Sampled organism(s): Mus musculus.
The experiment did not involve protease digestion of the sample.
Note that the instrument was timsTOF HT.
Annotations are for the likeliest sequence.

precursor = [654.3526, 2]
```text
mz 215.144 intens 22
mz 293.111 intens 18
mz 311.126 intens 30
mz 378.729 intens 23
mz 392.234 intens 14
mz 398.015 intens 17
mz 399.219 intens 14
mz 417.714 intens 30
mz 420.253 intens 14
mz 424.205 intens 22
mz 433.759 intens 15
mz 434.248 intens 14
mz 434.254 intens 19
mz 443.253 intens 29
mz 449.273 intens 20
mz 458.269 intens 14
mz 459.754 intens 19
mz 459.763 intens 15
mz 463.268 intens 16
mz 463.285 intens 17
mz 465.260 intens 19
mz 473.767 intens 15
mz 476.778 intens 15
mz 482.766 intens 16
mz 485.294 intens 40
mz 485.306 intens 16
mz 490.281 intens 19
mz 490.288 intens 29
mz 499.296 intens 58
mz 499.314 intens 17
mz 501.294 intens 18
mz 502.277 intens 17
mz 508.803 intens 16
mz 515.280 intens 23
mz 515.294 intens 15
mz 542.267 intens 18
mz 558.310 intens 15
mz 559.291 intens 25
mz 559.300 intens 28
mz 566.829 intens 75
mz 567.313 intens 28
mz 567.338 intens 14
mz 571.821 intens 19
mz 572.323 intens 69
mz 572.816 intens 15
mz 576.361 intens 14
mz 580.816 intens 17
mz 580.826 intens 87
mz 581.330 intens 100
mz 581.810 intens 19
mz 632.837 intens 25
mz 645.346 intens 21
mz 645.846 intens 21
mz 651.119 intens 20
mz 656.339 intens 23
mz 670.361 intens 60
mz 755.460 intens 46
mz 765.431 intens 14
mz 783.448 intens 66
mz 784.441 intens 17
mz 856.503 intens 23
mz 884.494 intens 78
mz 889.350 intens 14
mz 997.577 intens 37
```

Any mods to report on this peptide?
Yes (acetylation on the N-terminus).

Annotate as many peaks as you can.
311.13 = y2 +YE, 424.21 = y3 +L, 542.27 = b5, 670.36 = b6 +K, 783.45 = b7 +I, 392.23 = b7++, 884.49 = b8 +T, 997.58 = b9 +L, 499.30 = b9++, 580.83 = b10++ +Y, 293.11 = y2-H2O, 765.43 = b7-H2O, 490.29 = b9-H2O++, 571.82 = b10-H2O++, 856.50 = a8, 645.35 = parent-H2O++, 645.85 = parent-NH3++, 581.33 = b10++ isotope

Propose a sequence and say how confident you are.
(+42.01)-AQRSGKITLYE (confident, 99%)

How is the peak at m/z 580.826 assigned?
The peak at m/z 580.826 is b10++: the first 10 residues (AQRSGKITLY), charge 2+.

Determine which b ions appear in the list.
b5, b6, b7, b8, b9 and b10.

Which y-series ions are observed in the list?
y2 and y3.